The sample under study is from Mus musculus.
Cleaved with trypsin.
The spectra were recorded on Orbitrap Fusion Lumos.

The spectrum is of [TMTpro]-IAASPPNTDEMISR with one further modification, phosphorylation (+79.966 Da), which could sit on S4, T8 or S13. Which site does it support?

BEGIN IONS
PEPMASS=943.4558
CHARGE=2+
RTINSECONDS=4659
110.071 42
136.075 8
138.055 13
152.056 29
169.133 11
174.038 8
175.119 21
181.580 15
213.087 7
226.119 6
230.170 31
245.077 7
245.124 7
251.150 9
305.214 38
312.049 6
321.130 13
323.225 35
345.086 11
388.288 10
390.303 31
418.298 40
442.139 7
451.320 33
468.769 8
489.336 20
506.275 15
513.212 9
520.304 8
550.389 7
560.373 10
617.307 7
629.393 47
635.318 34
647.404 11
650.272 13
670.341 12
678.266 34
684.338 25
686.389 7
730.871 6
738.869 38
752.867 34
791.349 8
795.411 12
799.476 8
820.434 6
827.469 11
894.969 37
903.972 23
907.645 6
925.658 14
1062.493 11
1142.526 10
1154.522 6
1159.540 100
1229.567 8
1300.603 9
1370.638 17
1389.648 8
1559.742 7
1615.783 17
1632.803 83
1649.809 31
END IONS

The modified site is S4, giving [TMTpro]-IAAS[Phospho]PPNTDEMISR. ion(s): y_9 at 1062.493 and y_10 at 1159.540 | fits: S4 | does not fit: T8. The fragment evidence, y_4 at 506.275, y_5 at 635.318 and y_10 at 1159.540, agrees with S4 but not with S13.

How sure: confident, 99%
Peak assignments: 175.119 is y_1; 245.124 is y_2-NH3; 305.214 is cleaved tag; 390.303 is a_1; 418.298 is b_1; 489.336 is b_2; 506.275 is y_4; 560.373 is b_3; 617.307 is y_5-H2O; 629.393 is b_4-H3PO4; 635.318 is y_5; 1062.493 is y_9; 1159.540 is y_10; 1370.638 is y_13-H3PO4